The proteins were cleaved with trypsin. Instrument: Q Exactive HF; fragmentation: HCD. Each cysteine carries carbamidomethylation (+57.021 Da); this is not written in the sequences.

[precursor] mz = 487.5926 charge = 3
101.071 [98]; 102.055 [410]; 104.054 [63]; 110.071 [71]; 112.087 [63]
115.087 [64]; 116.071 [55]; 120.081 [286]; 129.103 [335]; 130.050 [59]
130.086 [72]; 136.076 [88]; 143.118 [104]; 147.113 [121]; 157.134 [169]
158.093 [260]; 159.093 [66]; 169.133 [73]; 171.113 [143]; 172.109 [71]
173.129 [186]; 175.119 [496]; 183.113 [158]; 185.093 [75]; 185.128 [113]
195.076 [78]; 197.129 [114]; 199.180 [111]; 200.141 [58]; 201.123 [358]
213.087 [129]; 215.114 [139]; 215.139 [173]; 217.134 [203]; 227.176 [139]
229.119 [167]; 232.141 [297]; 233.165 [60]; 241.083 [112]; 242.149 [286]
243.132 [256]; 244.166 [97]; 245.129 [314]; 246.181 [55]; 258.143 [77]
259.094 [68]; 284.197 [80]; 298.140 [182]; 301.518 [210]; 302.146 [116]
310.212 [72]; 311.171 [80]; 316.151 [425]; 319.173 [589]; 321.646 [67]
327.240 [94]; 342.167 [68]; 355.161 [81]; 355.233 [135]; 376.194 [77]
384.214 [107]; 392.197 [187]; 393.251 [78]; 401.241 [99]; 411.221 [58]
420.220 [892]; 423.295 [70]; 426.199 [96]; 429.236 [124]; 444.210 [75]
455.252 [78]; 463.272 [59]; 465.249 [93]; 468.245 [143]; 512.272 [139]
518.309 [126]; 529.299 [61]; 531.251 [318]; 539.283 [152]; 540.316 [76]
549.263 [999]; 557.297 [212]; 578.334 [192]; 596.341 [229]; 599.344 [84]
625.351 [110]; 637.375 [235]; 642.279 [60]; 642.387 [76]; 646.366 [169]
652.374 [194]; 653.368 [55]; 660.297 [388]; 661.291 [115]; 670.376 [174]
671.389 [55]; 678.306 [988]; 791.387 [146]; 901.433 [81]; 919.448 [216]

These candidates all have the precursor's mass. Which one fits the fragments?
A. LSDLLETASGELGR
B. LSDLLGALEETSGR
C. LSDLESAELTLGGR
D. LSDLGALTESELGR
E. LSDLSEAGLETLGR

Candidate B, LSDLLGALEETSGR.

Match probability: 0.99
Marked peaks:
y5 549.263
y6 678.306
y4 420.220
y3 319.173
y1 175.119
b3 316.151
Imm-E 102.055
y6-H2O 660.297
b2 201.123
y5-H2O 531.251
y2 232.141
int LGA 242.149
y1-NH3 158.093
int LE 243.132
y9 919.448
b7-H2O 652.374
a2 173.129
b3-H2O 298.140
b7 670.376
int LE-CO 215.139
int AL-CO 157.134
int DL 229.119
b2-H2O 183.113
y7 791.387
int LG 171.113
int LL 227.176
y2-NH3 215.114
int LLGA 355.233
b4 429.236
y3-NH3 302.146
int AL 185.128
int EE-H2O 241.083
int LL-CO 199.180
int LG-CO 143.118
a4 401.241
b6 599.344
y9-H2O 901.433
int LLG 284.197
a7 642.387
int EE 259.094
Imm-R-NH3 112.087
b4-H2O 411.221